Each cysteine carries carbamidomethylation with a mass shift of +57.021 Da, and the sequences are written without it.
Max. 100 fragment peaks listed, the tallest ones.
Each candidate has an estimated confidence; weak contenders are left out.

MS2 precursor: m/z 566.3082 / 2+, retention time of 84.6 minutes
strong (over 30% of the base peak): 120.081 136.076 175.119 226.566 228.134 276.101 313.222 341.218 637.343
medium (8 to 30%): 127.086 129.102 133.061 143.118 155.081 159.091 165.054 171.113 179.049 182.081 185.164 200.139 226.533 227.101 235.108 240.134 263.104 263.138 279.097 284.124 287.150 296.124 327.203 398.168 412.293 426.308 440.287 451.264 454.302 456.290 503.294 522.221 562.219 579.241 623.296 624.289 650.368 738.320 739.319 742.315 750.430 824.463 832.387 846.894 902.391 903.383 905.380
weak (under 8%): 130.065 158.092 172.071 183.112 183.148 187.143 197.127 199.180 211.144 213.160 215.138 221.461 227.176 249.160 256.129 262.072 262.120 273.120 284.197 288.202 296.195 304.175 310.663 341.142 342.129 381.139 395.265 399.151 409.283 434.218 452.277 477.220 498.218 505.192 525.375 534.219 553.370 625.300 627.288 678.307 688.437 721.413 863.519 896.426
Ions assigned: y1 = 182.08 | y2 = 296.12 | y4 = 522.22 | y5 = 579.24 | y6 = 678.31 | b2 = 171.11 | b3 = 228.13 | b4 = 341.22 | b5 = 454.30 | b6 = 553.37 | y2-NH3 = 279.10 | y4-NH3 = 505.19 | y5-NH3 = 562.22 | a2 = 143.12 | a3 = 200.14 | a4 = 313.22 | a5 = 426.31 | a6 = 525.38 | int. GPE = 284.12 | int. GLI = 284.20 | int. GPEN = 398.17 | Y immonium = 136.08
Possible identities:
- LGGLIVGPENY [very high]
Theoretical neutral mass: 1130.5972 Da
Intensity explained: 30%
Cleavages seen: 8 of 10
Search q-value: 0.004
Protein: Periplasmic protein involved in polysaccharide export (Ferpe_0100, H9U9R9)
Location: 826-836
Organism: Fervidobacterium pennivorans
Measured neutral mass: 1130.602 Da
Peptide ends: one end was not made by the enzyme

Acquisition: Taxonomy: Fervidobacterium pennivorans DSM 9078. Conditions of this sample: strain: DSM 9078; genome: CP003260. Protease for the digest: trypsin. Acquisition instrument: Orbitrap Exploris 480.